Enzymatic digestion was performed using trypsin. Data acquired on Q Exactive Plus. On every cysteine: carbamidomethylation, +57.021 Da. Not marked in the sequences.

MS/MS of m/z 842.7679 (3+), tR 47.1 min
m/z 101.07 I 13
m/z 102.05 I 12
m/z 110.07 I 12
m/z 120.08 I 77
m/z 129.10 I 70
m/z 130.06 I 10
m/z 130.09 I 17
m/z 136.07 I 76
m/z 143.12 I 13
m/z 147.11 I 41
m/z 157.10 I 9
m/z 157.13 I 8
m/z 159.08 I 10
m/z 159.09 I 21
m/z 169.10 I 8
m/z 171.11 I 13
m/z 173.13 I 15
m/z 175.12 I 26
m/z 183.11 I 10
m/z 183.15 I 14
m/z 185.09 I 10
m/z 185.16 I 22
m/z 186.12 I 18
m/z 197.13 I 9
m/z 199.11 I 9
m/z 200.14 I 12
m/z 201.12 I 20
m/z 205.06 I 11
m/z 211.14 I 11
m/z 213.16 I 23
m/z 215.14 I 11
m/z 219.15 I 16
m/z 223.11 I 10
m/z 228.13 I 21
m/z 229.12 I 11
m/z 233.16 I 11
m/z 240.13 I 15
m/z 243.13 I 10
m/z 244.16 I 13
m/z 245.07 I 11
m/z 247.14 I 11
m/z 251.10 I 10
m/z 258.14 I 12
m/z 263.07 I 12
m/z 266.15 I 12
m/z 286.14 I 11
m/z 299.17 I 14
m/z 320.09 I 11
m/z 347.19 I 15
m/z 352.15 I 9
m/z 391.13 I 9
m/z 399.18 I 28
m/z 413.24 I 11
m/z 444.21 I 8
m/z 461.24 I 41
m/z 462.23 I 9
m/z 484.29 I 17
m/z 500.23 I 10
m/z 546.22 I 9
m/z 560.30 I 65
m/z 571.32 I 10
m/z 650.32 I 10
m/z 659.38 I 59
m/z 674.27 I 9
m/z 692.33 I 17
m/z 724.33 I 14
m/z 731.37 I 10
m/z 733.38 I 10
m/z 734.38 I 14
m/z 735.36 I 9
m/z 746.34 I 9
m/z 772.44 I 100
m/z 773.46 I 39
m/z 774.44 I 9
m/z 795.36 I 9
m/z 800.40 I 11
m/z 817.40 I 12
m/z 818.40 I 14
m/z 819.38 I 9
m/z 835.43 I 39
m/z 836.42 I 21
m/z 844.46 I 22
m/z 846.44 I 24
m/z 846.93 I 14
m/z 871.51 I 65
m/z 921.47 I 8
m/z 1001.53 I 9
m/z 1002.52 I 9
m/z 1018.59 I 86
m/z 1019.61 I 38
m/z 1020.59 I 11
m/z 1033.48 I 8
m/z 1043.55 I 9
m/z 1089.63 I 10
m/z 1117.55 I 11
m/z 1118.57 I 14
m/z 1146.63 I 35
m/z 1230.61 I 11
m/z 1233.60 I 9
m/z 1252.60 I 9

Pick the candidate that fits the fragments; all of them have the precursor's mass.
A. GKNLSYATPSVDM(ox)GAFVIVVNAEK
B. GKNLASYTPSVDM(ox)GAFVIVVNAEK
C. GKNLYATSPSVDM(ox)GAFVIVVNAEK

Option: B; peptide: GKNLASYTPSVDM(ox)GAFVIVVNAEK. Matches (b and y ions) = 17 for A, 19 for B and 16 for C.

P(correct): 0.99
Peak identities: 147.11 is y1; 347.19 is y3; 461.24 is y4; 560.30 is y5; 659.38 is y6; 772.44 is y7; 871.51 is y8; 1018.59 is y9; 1089.63 is y10; 1146.63 is y11; 846.44 is y16^2; 186.12 is b2; 413.24 is b4; 484.29 is b5; 571.32 is b6; 734.38 is b7; 835.43 is b8; 1118.57 is b11; 1233.60 is b12; 129.10 is y1-H2O; 130.09 is y1-NH3; 258.14 is y2-H2O; 444.21 is y4-NH3; 169.10 is b2-NH3; 818.40 is b8-NH3; 746.34 is b15-NH3^2; 819.38 is b16-H2O^2; 1117.55 is b22-NH3^2; 157.10 is int(PS-CO); 159.08 is int(AS); 171.11 is int(TP-CO); 185.09 is int(PS); 185.16 is int(VI-CO); 199.11 is int(TP); 200.14 is int(NL-CO); 205.06 is int(M(ox)G); 213.16 is int(VI); 219.15 is int(FV-CO); 223.11 is int(SY-CO); 228.13 is int(NL); 247.14 is int(FV); 251.10 is int(SY); 263.07 is int(DM(ox)); 286.14 is int(TPS); 299.17 is int(NLA); 320.09 is int(DM(ox)G); 352.15 is int(SYT); 391.13 is int(DM(ox)GA); 546.22 is int(PSVDM(ox)); 102.05 is imm(E); 120.08 is imm(F); 136.07 is imm(Y)